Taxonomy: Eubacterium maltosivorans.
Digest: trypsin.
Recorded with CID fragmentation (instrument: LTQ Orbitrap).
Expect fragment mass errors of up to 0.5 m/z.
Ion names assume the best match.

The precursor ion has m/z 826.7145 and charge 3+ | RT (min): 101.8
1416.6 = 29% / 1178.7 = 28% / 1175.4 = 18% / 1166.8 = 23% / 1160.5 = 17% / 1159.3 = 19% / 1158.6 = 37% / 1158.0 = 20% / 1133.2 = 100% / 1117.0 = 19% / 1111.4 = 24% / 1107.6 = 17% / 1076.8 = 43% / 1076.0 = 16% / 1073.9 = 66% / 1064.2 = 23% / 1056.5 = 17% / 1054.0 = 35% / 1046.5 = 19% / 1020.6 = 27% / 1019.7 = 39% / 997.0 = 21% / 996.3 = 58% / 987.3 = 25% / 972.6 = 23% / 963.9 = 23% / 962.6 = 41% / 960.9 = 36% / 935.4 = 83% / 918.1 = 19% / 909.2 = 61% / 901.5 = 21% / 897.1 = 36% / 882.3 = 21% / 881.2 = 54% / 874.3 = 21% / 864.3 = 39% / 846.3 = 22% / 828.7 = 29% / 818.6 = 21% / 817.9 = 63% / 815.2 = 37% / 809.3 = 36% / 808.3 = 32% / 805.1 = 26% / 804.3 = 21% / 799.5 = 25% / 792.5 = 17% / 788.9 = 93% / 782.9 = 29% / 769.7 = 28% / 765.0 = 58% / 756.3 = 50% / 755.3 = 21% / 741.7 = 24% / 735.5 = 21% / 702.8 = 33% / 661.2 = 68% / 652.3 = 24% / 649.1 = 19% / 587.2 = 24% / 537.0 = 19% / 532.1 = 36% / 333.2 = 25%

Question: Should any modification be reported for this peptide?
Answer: The answer is no.

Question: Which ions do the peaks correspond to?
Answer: 333.2 y3, 864.3 y8, 935.4 y9, 1178.7 y11, 661.2 y13++, 960.9 y19++, 996.3 y20++, 1054.0 y21++, 702.8 y21+++, 1111.4 y22++, 765.0 y23+++, 901.5 b9, 1158.6 b12, 808.3 b17++, 909.2 b19++, 1073.9 b22++, 1117.0 b23++, 1166.8 b24++, 1046.5 y10-NH3

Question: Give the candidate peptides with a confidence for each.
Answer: DAADDAKDVAADAADKASDTIDSVK
Match confidence: high